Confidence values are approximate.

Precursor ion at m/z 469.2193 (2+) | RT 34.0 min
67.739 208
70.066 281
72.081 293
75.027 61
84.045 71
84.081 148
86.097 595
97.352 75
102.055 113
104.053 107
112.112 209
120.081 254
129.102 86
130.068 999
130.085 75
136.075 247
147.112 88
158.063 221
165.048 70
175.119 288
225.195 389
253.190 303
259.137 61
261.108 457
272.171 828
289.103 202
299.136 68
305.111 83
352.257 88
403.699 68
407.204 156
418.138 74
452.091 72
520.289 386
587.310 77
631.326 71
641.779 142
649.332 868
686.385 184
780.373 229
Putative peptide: [Delta:H(2)C(2)]-MMEIMTR, fairly high, 85%
Mods: an acetaldehyde adduct on the N-terminus; Theoretical neutral mass: 936.4231 Da; Error: +1.0 ppm; Residues whose order the peaks leave open: M5-T6
Annotation: 175.12 y1; 407.20 y3; 520.29 y4; 649.33 y5; 780.37 y6; 158.06 b1; 289.10 b2; 259.14 y2-NH3; 631.33 y5-H2O; 130.07 a1; 261.11 a2; 84.05 imm. E-H2O; 86.10 imm. L/I; 102.06 imm. E; 104.05 imm. M

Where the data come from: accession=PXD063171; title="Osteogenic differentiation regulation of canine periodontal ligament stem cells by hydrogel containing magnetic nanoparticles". Origin (species): Canis lupus lupus. Proteolysis was carried out with trypsin. Measurements were performed with Q Exactive as the instrument.